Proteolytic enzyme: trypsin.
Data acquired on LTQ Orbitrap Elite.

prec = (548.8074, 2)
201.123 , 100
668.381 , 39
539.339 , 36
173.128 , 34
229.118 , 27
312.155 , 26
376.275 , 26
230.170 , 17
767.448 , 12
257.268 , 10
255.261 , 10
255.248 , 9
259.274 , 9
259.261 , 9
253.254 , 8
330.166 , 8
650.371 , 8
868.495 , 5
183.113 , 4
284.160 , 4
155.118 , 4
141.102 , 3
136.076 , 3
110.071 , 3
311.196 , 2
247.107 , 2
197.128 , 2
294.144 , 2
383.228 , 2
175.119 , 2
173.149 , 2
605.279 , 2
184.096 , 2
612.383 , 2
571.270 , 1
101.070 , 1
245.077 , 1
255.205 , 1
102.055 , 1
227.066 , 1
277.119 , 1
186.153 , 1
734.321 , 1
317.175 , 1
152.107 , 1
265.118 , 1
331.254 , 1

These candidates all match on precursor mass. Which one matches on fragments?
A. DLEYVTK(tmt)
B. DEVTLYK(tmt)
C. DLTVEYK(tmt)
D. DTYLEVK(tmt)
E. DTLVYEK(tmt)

DLTVEYK(tmt), choice C.

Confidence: 0.98
Fragment assignments: {"immonium E": 102.055, "immonium Y": 136.076, "a2": 201.123, "b2": 229.118, "whole tag": 230.170, "b3-H2O": 312.155, "b3": 330.166, "y1": 376.275, "y2": 539.339, "y3-H2O": 650.371, "y3": 668.381, "y4": 767.448, "y5": 868.495}